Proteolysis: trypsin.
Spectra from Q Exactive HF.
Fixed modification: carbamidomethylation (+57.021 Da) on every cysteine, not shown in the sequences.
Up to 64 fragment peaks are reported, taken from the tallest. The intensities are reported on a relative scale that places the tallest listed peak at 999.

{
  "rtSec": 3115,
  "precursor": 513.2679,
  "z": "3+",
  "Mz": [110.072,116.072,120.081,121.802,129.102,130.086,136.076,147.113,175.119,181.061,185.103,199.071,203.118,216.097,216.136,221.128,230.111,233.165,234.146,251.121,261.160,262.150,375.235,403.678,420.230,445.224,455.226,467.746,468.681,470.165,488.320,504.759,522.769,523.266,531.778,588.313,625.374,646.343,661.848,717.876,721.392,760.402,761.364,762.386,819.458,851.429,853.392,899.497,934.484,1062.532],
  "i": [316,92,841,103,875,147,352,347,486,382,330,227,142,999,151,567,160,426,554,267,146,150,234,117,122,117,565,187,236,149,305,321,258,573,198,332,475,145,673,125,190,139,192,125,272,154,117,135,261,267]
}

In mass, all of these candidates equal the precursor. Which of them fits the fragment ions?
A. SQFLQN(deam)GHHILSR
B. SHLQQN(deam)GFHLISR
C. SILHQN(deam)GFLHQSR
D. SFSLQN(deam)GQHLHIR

Best fit: A
The counts of b and y ions that match are 13 for A, 5 for B, 2 for C and 1 for D.

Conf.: high, 99%
Annotation:
imm. H	110.072
imm. F	120.081
y1	175.119
b2-NH3	199.071
b2	216.097
int FL-CO	233.165
int FL	261.160
y2	262.150
y3	375.235
y8++	467.746
y4	488.320
y9-H2O++	522.769
y9-NH3++	523.266
y9++	531.778
y10++	588.313
y5	625.374
y11++	661.848
y7	819.458
y8	934.484
y9	1062.532